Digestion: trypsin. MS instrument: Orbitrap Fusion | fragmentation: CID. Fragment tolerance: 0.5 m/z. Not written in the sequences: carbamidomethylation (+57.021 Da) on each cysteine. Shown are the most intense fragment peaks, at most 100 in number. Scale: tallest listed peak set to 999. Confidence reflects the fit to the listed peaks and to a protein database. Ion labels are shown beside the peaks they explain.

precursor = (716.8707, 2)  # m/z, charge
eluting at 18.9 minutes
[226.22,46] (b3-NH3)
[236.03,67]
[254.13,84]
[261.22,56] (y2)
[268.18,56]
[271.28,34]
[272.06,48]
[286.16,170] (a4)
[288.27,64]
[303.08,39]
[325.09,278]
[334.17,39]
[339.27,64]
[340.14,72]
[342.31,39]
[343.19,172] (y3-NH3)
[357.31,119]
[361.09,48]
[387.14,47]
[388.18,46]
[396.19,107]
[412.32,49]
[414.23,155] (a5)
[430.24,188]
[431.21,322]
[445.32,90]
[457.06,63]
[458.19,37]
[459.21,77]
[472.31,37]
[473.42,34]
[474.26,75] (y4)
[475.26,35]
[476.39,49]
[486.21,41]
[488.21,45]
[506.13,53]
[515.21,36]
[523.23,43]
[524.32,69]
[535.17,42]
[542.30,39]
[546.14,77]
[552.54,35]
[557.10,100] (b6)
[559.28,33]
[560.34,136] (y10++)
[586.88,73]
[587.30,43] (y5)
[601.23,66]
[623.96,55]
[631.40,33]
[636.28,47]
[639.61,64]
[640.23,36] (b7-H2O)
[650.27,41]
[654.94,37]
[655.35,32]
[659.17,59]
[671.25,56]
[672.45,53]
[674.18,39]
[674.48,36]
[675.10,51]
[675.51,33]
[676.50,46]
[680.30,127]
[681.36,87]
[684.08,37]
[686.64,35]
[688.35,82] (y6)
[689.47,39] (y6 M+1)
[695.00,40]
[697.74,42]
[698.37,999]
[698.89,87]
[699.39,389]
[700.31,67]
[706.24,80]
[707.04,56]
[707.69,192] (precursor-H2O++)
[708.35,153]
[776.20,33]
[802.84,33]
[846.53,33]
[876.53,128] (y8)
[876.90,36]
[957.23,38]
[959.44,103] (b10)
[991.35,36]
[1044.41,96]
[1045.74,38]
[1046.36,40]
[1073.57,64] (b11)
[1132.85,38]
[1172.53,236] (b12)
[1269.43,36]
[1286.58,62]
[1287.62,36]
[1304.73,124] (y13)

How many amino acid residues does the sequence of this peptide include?
A total of 14 residues.

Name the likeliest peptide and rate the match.
KGGAQDTSTLNVNK
Conf.: 99%

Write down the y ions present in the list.
y2, y4, y5, y6, y8, y10 and y13.

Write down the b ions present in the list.
b6, b10, b11 and b12.

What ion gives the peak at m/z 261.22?
The identity of the m/z 261.22 peak is y2: the last 2 residues (NK), charge 1+.

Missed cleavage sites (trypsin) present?
1, C-terminal to K1.